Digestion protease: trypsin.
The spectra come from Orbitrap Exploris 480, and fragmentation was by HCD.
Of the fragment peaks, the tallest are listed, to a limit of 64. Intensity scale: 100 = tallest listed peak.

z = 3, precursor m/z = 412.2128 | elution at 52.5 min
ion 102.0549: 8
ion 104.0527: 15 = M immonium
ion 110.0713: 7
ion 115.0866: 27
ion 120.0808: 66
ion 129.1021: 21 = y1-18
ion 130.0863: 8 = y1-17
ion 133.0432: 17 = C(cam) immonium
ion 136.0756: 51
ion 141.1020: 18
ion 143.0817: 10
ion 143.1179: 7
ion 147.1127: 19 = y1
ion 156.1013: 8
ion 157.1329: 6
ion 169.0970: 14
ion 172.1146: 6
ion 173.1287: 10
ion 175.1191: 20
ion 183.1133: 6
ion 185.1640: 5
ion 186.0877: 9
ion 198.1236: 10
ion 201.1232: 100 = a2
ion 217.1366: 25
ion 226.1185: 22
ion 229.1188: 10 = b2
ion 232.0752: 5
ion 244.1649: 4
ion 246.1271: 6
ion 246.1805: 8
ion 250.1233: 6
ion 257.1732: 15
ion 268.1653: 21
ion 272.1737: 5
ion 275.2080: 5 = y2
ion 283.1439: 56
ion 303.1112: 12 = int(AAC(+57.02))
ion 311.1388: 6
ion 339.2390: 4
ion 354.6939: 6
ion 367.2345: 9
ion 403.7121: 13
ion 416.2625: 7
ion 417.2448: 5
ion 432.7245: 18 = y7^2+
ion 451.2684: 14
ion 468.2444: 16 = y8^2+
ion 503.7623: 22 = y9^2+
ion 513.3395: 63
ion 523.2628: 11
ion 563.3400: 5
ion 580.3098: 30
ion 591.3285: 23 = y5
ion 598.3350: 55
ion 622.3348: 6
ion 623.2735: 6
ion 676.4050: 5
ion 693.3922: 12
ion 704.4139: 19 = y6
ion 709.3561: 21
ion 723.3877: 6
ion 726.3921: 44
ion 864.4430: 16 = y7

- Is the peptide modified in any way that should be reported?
  Yes, it has carbamidomethylation on C5.

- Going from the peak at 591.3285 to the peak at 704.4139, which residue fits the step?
  Measured gap 113.0854 versus residue mass 113.0841: a match to leucine or isoleucine (L/I).

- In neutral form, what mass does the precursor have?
  A neutral mass of 1233.617 Da follows from (m/z − 1.00728) × 3.

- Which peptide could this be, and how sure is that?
  * DIAAC(+57.02)LGQMKK (firm, 99%)

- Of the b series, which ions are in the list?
  b2.

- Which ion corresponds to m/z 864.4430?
  That's y7 at m/z 864.4430, in other words the last 7 residues (CLGQMKK), charge 1+.

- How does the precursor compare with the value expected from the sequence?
  The expected m/z is 412.2143, making the error -3.6 ppm.